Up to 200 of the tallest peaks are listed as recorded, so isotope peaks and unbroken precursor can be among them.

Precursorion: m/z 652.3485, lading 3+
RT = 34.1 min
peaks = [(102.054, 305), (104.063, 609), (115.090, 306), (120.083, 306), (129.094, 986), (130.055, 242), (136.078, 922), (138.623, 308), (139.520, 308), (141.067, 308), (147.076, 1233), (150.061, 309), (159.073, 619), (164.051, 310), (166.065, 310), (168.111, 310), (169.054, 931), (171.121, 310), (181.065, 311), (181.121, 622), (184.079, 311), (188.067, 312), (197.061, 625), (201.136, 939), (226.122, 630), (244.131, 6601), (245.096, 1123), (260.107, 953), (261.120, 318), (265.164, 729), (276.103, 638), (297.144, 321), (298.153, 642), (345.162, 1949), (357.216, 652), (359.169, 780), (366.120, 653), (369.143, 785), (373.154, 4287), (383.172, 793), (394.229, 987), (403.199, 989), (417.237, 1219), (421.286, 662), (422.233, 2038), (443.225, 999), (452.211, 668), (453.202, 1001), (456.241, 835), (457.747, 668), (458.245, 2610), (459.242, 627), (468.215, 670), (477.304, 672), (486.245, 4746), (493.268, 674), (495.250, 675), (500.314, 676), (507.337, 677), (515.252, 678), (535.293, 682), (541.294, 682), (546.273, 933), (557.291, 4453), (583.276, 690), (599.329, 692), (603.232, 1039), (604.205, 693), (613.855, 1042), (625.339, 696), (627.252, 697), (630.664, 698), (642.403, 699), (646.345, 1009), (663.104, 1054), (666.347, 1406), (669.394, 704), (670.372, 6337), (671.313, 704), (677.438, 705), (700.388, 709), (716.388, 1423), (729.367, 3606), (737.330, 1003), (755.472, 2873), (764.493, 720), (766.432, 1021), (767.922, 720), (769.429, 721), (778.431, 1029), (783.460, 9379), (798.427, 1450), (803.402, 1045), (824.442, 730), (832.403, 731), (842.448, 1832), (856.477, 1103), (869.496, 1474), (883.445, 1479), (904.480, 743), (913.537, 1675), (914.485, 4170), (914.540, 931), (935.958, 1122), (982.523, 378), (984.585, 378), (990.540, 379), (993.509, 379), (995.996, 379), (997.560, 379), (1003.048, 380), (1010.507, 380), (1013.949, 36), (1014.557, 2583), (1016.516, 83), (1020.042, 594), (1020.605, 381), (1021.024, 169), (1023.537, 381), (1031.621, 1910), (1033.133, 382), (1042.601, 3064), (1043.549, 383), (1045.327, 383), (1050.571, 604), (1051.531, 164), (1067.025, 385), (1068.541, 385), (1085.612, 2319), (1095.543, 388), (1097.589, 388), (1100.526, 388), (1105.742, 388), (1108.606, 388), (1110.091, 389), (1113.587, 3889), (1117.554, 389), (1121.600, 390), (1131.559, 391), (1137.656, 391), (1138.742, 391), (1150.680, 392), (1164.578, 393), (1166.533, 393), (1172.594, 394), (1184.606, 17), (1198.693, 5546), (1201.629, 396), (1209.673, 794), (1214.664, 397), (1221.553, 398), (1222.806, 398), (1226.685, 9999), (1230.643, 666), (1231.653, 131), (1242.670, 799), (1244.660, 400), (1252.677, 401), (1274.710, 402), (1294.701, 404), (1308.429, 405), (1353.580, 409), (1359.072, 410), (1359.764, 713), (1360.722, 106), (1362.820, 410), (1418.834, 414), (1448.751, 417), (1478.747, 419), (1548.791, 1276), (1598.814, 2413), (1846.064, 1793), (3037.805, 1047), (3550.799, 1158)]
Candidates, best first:
1) RMATPLLMQALPM[Oxidation]GALPQ	0.98
PTMs: oxidation on M13 | Chemical formula: C85H147N23O23S3 | Share of listed intensity explained: 39% | Bonds covered: 9 of 17 | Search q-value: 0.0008 | Protein: HLA class II histocompatibility antigen gamma chain (CD74, P04233) | Taxon: Homo sapiens | Neutral mass: 1954.024 Da
Fragment annotation: 147.08 = y1; 244.13 = y2; 357.22 = y3; 729.37 = y7; 842.45 = y8; 1172.59 = y11; 557.29 = b5; 670.37 = b6; 783.46 = b7; 914.49 = b8; 457.75 = b8²⁺; 1113.59 = b10; 1226.69 = b11; 613.86 = b11²⁺; 1598.81 = b15; 856.48 = b16²⁺; 226.12 = y2-H2O; 766.43 = b7-NH3; 1209.67 = b11-NH3; 1198.69 = a11; 646.35 = parent-H2O³⁺; 276.10 = int(M[Oxidation]GA); 373.15 = int(PM[Oxidation]GA)

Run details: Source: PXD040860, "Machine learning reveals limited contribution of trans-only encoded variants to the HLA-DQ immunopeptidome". Source organism: Homo sapiens. Sample conditions: run type: fraction series; strain: IHW09093; material: HLA-homozygous B lymphoblastoid cells; medium: RPMI with 15% fetal bovine serum and sodium pyruvate; extract: HLA-DQ-bound peptides (SPVL3 antibody affinity eluate); fraction: RP-HPLC fraction 26. No protease step here; the peptides were measured undigested. Which instrument? TripleTOF 5600.